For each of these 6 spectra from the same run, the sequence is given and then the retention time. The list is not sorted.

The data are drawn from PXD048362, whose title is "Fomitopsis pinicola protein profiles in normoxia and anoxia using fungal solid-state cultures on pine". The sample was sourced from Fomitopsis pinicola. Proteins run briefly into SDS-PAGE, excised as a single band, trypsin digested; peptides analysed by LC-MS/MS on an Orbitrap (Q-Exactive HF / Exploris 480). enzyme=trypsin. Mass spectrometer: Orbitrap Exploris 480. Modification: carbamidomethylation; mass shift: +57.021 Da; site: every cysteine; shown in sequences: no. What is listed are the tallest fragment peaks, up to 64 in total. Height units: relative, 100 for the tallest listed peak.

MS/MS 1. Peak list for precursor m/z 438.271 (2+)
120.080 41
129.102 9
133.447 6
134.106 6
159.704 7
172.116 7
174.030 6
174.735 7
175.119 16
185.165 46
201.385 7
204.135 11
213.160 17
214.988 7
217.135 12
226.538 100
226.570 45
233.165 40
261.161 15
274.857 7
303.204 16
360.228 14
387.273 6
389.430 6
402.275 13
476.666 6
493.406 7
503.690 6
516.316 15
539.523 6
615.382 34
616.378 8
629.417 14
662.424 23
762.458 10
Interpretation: LFVELVR
Match confidence: confident
Assignments: 175.119 (y1); 387.273 (y3); 516.316 (y4); 615.382 (y5); 762.458 (y6); 261.161 (b2); 360.228 (b3); 233.165 (a2); 120.080 (immonium F)
Recorded at 63.2 min

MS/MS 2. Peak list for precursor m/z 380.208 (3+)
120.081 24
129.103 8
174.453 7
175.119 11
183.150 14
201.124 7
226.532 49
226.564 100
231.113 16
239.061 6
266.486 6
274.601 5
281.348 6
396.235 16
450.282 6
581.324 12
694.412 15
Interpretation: EFAPLMFKR
Match confidence: confident
Assignments: 175.119 (y1); 450.282 (y3); 581.324 (y4); 694.412 (y5); 396.235 (y6²⁺); 120.081 (immonium F)
Recorded at 53.5 min

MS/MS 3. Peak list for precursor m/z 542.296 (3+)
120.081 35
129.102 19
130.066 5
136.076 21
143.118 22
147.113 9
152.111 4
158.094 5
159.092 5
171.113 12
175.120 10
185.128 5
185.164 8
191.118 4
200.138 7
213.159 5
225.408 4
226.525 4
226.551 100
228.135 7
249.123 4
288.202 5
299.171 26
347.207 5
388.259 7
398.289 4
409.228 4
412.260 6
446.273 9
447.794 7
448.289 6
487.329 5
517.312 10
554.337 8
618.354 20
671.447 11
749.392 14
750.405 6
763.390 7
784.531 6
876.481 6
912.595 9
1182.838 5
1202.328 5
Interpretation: AKDTAIYIMTAVATR
Match confidence: confident
Assignments: 175.120 (y1); 347.207 (y3); 446.273 (y4); 517.312 (y5); 618.354 (y6); 749.392 (y7); 200.138 (b2); 763.390 (b7); 876.481 (b8); 158.094 (y1-NH3); 136.076 (immonium Y)
Recorded at 62.5 min

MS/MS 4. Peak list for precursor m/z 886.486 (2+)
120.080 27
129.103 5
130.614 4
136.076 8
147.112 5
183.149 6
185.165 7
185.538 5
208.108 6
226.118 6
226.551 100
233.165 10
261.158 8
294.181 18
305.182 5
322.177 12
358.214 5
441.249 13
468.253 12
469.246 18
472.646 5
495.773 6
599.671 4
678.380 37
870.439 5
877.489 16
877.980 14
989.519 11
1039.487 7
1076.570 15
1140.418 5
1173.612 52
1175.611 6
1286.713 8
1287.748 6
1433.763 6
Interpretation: QPIFLPSPVDPLYSAK
Match confidence: confident
Assignments: 147.112 (y1); 305.182 (y3); 678.380 (y6); 989.519 (y9); 1076.570 (y10); 1173.612 (y11); 1286.713 (y12); 1433.763 (y13); 226.118 (b2); 129.103 (y1-H2O); 208.108 (b2-H2O); 322.177 (b3-NH3); 469.246 (b4-NH3); 877.489 (prec-H2O²⁺); 877.980 (prec-NH3²⁺); 233.165 (internal IF-CO); 261.158 (internal IF); 358.214 (internal PIF); 120.080 (immonium F); 136.076 (immonium Y)
Recorded at 87.3 min

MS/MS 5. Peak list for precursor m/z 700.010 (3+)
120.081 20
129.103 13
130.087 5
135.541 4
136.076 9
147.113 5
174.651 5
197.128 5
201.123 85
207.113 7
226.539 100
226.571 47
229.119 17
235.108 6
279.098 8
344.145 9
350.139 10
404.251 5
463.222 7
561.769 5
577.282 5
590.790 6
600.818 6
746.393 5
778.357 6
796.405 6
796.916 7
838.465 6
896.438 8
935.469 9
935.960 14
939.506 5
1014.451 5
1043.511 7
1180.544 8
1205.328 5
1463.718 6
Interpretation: DIDYALVQHFSEEFKEK
Match confidence: confident
Assignments: 147.113 (y1); 404.251 (y3); 896.438 (y7); 1043.511 (y8); 1180.544 (y9); 590.790 (y9²⁺); 796.405 (y13²⁺); 935.469 (y15²⁺); 229.119 (b2); 344.145 (b3); 129.103 (y1-H2O); 130.087 (y1-NH3); 201.123 (a2); 207.113 (internal YA-CO); 235.108 (internal YA); 279.098 (internal DY); 463.222 (internal IDYA); 120.081 (immonium F); 136.076 (immonium Y)
Recorded at 78.9 min

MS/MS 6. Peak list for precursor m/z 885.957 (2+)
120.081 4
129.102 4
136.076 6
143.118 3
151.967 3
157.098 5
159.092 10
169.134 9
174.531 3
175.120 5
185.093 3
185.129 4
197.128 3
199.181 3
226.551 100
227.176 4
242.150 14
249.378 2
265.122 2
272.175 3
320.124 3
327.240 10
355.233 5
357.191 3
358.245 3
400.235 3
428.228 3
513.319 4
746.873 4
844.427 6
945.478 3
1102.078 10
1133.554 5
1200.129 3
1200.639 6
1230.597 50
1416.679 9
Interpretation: LAGLWPSTTYEYTLR
Match confidence: confident
Assignments: 175.120 (y1); 844.427 (y6); 945.478 (y7); 1133.554 (y9); 1230.597 (y10); 1416.679 (y11); 185.129 (b2); 242.150 (b3); 355.233 (b4); 327.240 (a4); 136.076 (immonium Y); 159.092 (immonium W)
Recorded at 83.7 min